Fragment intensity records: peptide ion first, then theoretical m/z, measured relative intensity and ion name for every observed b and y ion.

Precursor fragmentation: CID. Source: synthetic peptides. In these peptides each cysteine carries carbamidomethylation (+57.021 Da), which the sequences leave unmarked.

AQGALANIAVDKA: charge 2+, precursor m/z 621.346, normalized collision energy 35
200.103   0.123 [b(2)]
218.150   0.047 [y(2)]
257.124   0.112 [b(3)]
328.162   0.083 [b(4)]
333.177   0.213 [y(3)]
365.708   0.010 [y(7)²⁺]
401.227   0.012 [y(8)²⁺]
432.245   0.217 [y(4)]
441.246   0.181 [b(5)]
493.287   0.019 [y(10)²⁺]
503.282   0.343 [y(5)]
512.283   0.154 [b(6)]
521.798   0.067 [y(11)²⁺]
576.822   1.000 [b(12)²⁺]
585.828   0.185 [y(12)²⁺]
616.366   0.004 [y(6)]
626.326   0.017 [b(7)]
730.409   0.245 [y(7)]
739.410   0.210 [b(8)]
801.446   0.590 [y(8)]
810.447   0.198 [b(9)]
909.515   0.362 [b(10)]
914.531   0.292 [y(9)]
985.568   0.094 [y(10)]
1024.542   0.220 [b(11)]
1042.589   0.934 [y(11)]
1152.637   0.004 [b(12)]

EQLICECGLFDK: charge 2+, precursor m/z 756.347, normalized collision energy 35
258.108   0.031 [b(2)]
262.140   0.051 [y(2)]
370.176   0.001 [y(6)²⁺]
371.193   0.061 [b(3)]
409.208   0.173 [y(3)]
484.277   0.046 [b(4)]
514.712   0.016 [y(8)²⁺]
522.292   0.028 [y(4)]
571.254   0.049 [y(9)²⁺]
579.314   0.109 [y(5)]
627.797   0.094 [y(10)²⁺]
644.307   0.021 [b(5)]
691.826   0.006 [y(11)²⁺]
739.344   0.180 [y(6)]
773.350   0.021 [b(6)]
868.387   0.208 [y(7)]
933.380   0.018 [b(7)]
990.402   0.006 [b(8)]
1028.418   1.000 [y(8)]
1103.486   0.041 [b(9)]
1141.502   0.218 [y(9)]
1250.554   0.016 [b(10)]
1254.586   0.113 [y(10)]
1365.581   0.018 [b(11)]
1382.644   0.003 [y(11)]

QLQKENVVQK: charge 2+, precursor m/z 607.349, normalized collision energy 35
242.150   0.146 [b(2)]
275.171   0.507 [y(2)]
294.179   0.009 [y(5)²⁺]
370.208   0.172 [b(3)]
371.198   0.089 [b(6)²⁺]
374.240   0.566 [y(3)]
422.748   0.254 [y(7)²⁺]
473.308   0.133 [y(4)]
486.777   0.227 [y(8)²⁺]
498.303   0.063 [b(4)]
534.296   0.642 [b(9)²⁺]
543.319   0.891 [y(9)²⁺]
587.351   0.995 [y(5)]
627.346   0.046 [b(5)]
716.394   1.000 [y(6)]
741.389   0.069 [b(6)]
840.457   0.167 [b(7)]
844.489   0.786 [y(7)]
939.526   0.448 [b(8)]
972.547   0.586 [y(8)]
1067.584   0.322 [b(9)]
1085.631   0.141 [y(9)]

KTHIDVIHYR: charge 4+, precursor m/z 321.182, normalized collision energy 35
123.074   0.001 [b(3)³⁺]
159.085   0.001 [y(3)³⁺]
169.595   0.010 [y(2)²⁺]
184.108   0.013 [b(3)²⁺]
196.780   0.002 [y(4)³⁺]
199.111   0.001 [b(5)³⁺]
229.803   0.010 [y(5)³⁺]
230.150   0.010 [b(2)]
232.134   0.031 [b(6)³⁺]
238.124   0.175 [y(3)²⁺]
240.650   0.014 [b(4)²⁺]
268.145   0.006 [y(6)³⁺]
294.666   0.156 [y(4)²⁺]
298.164   0.021 [b(5)²⁺]
305.840   0.851 [y(7)³⁺]
315.515   0.020 [b(8)³⁺]
338.182   0.497 [y(2)]
344.200   0.154 [y(5)²⁺]
347.698   0.028 [b(6)²⁺]
351.526   0.150 [y(8)³⁺]
367.209   0.046 [b(3)]
385.209   1.000 [y(9)³⁺]
401.714   0.805 [y(6)²⁺]
404.240   0.018 [b(7)²⁺]
458.256   0.230 [y(7)²⁺]
472.769   0.003 [b(8)²⁺]
475.241   0.189 [y(3)]
480.293   0.001 [b(4)]
526.785   0.006 [y(8)²⁺]
577.309   0.001 [y(9)²⁺]
588.325   0.073 [y(4)]
595.320   0.001 [b(5)]
687.394   0.003 [y(5)]
694.388   0.001 [b(6)]
802.421   0.001 [y(6)]

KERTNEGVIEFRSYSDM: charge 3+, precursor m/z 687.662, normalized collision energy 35
258.145   0.055 [b(2)]
258.150   0.055 [b(4)²⁺]
265.085   0.069 [y(2)]
315.172   0.027 [b(5)²⁺]
352.117   0.061 [y(3)]
408.204   0.076 [b(7)²⁺]
414.246   0.036 [b(3)]
453.195   0.027 [y(7)²⁺]
457.738   0.521 [b(8)²⁺]
514.280   0.317 [b(9)²⁺]
515.181   0.115 [y(4)]
515.294   0.115 [b(4)]
574.258   0.279 [y(9)²⁺]
578.801   0.304 [b(10)²⁺]
602.213   0.129 [y(5)]
629.337   0.150 [b(5)]
652.303   0.295 [y(11)²⁺]
652.336   0.295 [b(11)²⁺]
730.386   0.296 [b(12)²⁺]
758.314   0.156 [y(6)]
758.379   0.156 [b(6)]
773.846   0.061 [y(13)²⁺]
773.902   0.061 [b(13)²⁺]
815.401   0.089 [b(7)]
824.370   0.056 [y(14)²⁺]
855.434   0.570 [b(14)²⁺]
898.950   0.154 [b(15)²⁺]
902.420   0.100 [y(15)²⁺]
905.382   0.372 [y(7)]
914.469   0.317 [b(8)]
956.463   1.000 [b(16)²⁺]
966.941   0.266 [y(16)²⁺]
1027.553   0.037 [b(9)]
1034.425   0.327 [y(8)]
1147.509   0.207 [y(9)]
1156.596   0.024 [b(10)]
1246.577   0.093 [y(10)]
1303.599   0.021 [y(11)]
1303.664   0.021 [b(11)]
1432.641   0.002 [y(12)]

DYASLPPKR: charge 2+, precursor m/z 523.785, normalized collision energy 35
175.119   0.031 [y(1)]
249.163   0.029 [y(4)²⁺]
279.098   0.145 [b(2)]
303.214   0.008 [y(2)]
305.705   0.003 [y(5)²⁺]
349.221   0.038 [y(6)²⁺]
350.135   0.091 [b(3)]
384.740   0.203 [y(7)²⁺]
400.267   0.045 [y(3)]
437.167   0.098 [b(4)]
466.272   0.189 [y(8)²⁺]
497.319   1.000 [y(4)]
550.251   0.063 [b(5)]
610.404   0.119 [y(5)]
647.304   0.011 [b(6)]
697.436   0.216 [y(6)]
744.356   0.006 [b(7)]
768.473   0.140 [y(7)]
872.451   0.013 [b(8)]
931.536   0.002 [y(8)]

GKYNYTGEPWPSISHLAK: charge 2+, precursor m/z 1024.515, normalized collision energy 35
331.234   0.027 [y(3)]
349.187   0.005 [b(3)]
463.230   0.014 [b(4)]
468.293   0.042 [y(4)]
555.325   0.097 [y(5)]
568.317   0.010 [y(10)²⁺]
626.293   0.043 [b(5)]
632.838   0.013 [y(11)²⁺]
647.299   0.007 [b(11)²⁺]
668.409   0.045 [y(6)]
727.341   0.058 [b(6)]
747.357   0.011 [b(13)²⁺]
755.441   0.026 [y(7)]
784.362   0.049 [b(7)]
790.873   0.005 [b(14)²⁺]
793.404   0.027 [y(14)²⁺]
850.426   0.089 [y(15)²⁺]
852.494   0.544 [y(8)]
913.405   0.480 [b(8)]
951.463   0.356 [b(17)²⁺]
996.005   0.009 [y(17)²⁺]
1010.458   0.043 [b(9)]
1038.573   0.040 [y(9)]
1135.626   1.000 [y(10)]
1196.537   0.276 [b(10)]
1264.668   0.061 [y(11)]
1293.590   0.010 [b(11)]
1321.690   0.279 [y(12)]
1380.622   0.033 [b(12)]
1422.738   0.236 [y(13)]
1493.706   0.107 [b(13)]
1580.738   0.028 [b(14)]
1585.801   0.077 [y(14)]
1699.844   0.023 [y(15)]
1717.797   0.036 [b(15)]
1830.881   0.017 [b(16)]
1862.907   0.006 [y(16)]
1901.918   0.003 [b(17)]

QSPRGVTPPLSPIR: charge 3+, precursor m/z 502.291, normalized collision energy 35
175.119   0.010 [y(1)]
193.132   0.003 [y(3)²⁺]
216.098   0.013 [b(2)]
235.130   0.005 [b(4)²⁺]
236.648   0.010 [y(4)²⁺]
288.203   0.003 [y(2)]
293.190   0.001 [y(5)²⁺]
313.151   0.008 [b(3)]
313.174   0.008 [b(6)²⁺]
341.716   0.049 [y(6)²⁺]
363.698   0.039 [b(7)²⁺]
385.256   0.051 [y(3)]
390.242   1.000 [y(7)²⁺]
412.225   0.042 [b(8)²⁺]
440.766   0.093 [y(8)²⁺]
460.751   0.034 [b(9)²⁺]
469.252   0.006 [b(4)]
472.288   0.123 [y(4)]
490.300   0.174 [y(9)²⁺]
517.293   0.021 [b(10)²⁺]
518.811   0.001 [y(10)²⁺]
526.273   0.003 [b(5)]
560.809   0.023 [b(11)²⁺]
585.372   0.063 [y(5)]
596.862   0.004 [y(11)²⁺]
609.336   0.019 [b(12)²⁺]
625.342   0.030 [b(6)]
645.388   0.122 [y(12)²⁺]
682.425   0.234 [y(6)]
688.904   0.025 [y(13)²⁺]
726.389   0.215 [b(7)]
779.477   0.119 [y(7)]
823.442   0.001 [b(8)]
880.525   0.011 [y(8)]
1033.579   0.001 [b(10)]
1036.615   0.002 [y(10)]

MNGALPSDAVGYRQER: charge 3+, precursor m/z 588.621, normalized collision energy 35
175.119   0.004 [y(1)]
216.614   0.002 [y(3)²⁺]
246.091   0.053 [b(2)]
303.112   0.028 [b(3)]
304.162   0.005 [y(2)]
374.149   0.035 [b(4)]
376.196   0.009 [y(5)²⁺]
404.707   0.006 [y(6)²⁺]
432.220   0.005 [y(3)]
487.233   0.055 [b(5)]
489.759   0.083 [y(8)²⁺]
547.273   0.011 [y(9)²⁺]
590.789   0.002 [y(10)²⁺]
639.315   1.000 [y(11)²⁺]
666.822   0.001 [b(13)²⁺]
671.318   0.003 [b(7)]
695.857   0.386 [y(12)²⁺]
731.376   0.255 [y(13)²⁺]
751.385   0.007 [y(5)]
759.887   0.773 [y(14)²⁺]
786.345   0.017 [b(8)]
795.372   0.005 [b(15)²⁺]
808.406   0.022 [y(6)]
816.908   0.335 [y(15)²⁺]
857.382   0.001 [b(9)]
907.474   0.001 [y(7)]
978.512   0.002 [y(8)]
1013.472   0.001 [b(11)]
1093.538   0.001 [y(9)]

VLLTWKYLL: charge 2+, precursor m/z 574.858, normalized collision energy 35
213.160   0.377 [b(2)]
245.186   0.119 [y(2)]
326.244   0.194 [b(3)]
361.715   0.001 [y(5)²⁺]
371.237   0.005 [b(6)²⁺]
408.249   0.046 [y(3)]
412.239   0.010 [y(6)²⁺]
427.292   0.241 [b(4)]
452.768   0.081 [b(7)²⁺]
468.781   0.281 [y(7)²⁺]
509.310   0.323 [b(8)²⁺]
525.323   0.020 [y(8)²⁺]
536.344   0.203 [y(4)]
613.371   0.107 [b(5)]
722.424   0.456 [y(5)]
741.466   0.044 [b(6)]
823.471   0.697 [y(6)]
904.529   0.326 [b(7)]
936.555   1.000 [y(7)]
1017.613   0.356 [b(8)]
1049.639   0.026 [y(8)]